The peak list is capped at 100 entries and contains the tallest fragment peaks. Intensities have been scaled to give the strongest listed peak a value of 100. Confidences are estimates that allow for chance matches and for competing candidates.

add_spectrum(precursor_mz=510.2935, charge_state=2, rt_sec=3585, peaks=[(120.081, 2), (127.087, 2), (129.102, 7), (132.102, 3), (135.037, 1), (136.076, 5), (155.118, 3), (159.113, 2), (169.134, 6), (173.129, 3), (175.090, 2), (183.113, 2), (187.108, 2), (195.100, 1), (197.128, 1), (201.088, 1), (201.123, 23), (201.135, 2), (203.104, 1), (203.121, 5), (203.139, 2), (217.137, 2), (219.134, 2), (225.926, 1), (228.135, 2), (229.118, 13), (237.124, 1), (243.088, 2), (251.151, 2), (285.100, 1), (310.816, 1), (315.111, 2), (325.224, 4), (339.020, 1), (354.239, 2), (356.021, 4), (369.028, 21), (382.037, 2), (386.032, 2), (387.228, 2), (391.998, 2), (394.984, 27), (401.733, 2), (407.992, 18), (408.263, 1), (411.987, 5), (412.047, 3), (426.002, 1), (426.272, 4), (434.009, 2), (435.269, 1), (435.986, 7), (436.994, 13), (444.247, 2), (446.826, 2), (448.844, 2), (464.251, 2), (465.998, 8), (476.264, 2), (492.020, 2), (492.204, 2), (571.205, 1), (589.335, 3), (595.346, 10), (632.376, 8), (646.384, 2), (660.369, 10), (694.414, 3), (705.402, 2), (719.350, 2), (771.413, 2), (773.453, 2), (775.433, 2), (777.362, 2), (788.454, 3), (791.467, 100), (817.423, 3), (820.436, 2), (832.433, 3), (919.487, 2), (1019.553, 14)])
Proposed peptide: VEPVKTYAL
Match confidence: 0.99
Modified residues: none; Chemical formula: C48H78N10O14; Calculated monoisotopic mass: 1018.5699 Da; Precursor error: +2.5 ppm; Explained intensity: 44%; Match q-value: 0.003; Protein match: N-acetylgalactosamine kinase (GALK2, Q01415); Position in protein: 71-79; Protein's organism: Homo sapiens; Stretches of unproven order: V1-E2, K5-Y7
Peak identities: y7 at 791.467, a2 at 201.123, b2 at 229.118, int. PVKTYA at 660.369, y5 at 595.346, Y immonium at 136.076, int. PVKT at 426.272, int. PVK at 325.224, int. PVKTY at 589.335, y1 at 132.102, y6 at 694.414, y7-H2O at 773.453, y2 at 203.139, int. KTYA at 464.251, y7-H2O++ at 387.228

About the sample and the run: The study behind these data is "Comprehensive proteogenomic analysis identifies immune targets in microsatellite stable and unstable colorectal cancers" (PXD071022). Taxonomy: Homo sapiens. The sample: material: primary tumor tissue (colon); clinical group: colorectal adenocarcinoma; extract: HLA class I peptides (W6/32 immunoprecipitation). The peptides went into the measurement without being digested by a protease. The spectra were recorded on Orbitrap Ascend.